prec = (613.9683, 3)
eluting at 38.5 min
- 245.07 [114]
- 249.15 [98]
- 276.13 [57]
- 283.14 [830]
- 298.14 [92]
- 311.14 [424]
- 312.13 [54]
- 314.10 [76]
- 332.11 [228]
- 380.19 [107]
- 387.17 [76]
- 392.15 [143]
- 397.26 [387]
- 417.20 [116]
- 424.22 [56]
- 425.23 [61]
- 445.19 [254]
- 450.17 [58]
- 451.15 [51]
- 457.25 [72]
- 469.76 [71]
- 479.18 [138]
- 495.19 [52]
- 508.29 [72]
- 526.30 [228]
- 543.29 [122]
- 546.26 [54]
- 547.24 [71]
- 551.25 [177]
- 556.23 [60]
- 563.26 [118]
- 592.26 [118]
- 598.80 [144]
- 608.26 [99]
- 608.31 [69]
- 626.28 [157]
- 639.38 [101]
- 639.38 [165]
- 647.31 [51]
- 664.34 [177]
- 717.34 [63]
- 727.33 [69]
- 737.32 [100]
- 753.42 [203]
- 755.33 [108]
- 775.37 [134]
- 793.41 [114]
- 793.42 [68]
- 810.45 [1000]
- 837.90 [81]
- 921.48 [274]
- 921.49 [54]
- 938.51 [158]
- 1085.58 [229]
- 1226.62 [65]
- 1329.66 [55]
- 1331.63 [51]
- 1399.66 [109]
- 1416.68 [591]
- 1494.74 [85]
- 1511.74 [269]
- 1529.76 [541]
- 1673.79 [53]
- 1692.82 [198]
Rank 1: FYLSDEFQGNLEHIK [high]
PTMs: none
Calculated mass: 1838.8839 Da
Precursor mass error: -0.5 ppm
Share of listed intensity explained: 75%
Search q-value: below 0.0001
Observed mass: 1838.883 Da
Order not shown by the fragments: H13-K15
Explained peaks:
| m/z | ion |
|---|---|
| 283.14 | a2 |
| 311.14 | b2 |
| 314.10 | internal SDE-H2O |
| 332.11 | internal SDE |
| 380.19 | internal LEH |
| 392.15 | internal DEF |
| 397.26 | y3 |
| 424.22 | b3 |
| 445.19 | internal LSDE |
| 469.76 | y8++ |
| 479.18 | internal SDEF |
| 508.29 | y4-H2O |
| 526.30 | y4 |
| 543.29 | y9++ |
| 598.80 | y10-H2O++ |
| 626.28 | b5 |
| 639.38 | y5 |
| 727.33 | a6 |
| 737.32 | b6-H2O |
| 753.42 | y6 |
| 755.33 | b6 |
| 793.42 | y7-NH3 |
| 810.45 | y7 |
| 837.90 | y14-H2O++ |
| 921.48 | y8-NH3 |
| 938.51 | y8 |
| 1085.58 | y9 |
| 1329.66 | y11 |
| 1399.66 | y12-NH3 |
| 1416.68 | y12 |
| 1511.74 | y13-H2O |
| 1529.76 | y13 |
| 1692.82 | y14 |

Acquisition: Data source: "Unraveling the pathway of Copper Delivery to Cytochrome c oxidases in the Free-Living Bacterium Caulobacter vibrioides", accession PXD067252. Origin (species): Caulobacter vibrioides NA1000. Digest: trypsin. Instrument | timsTOF Pro.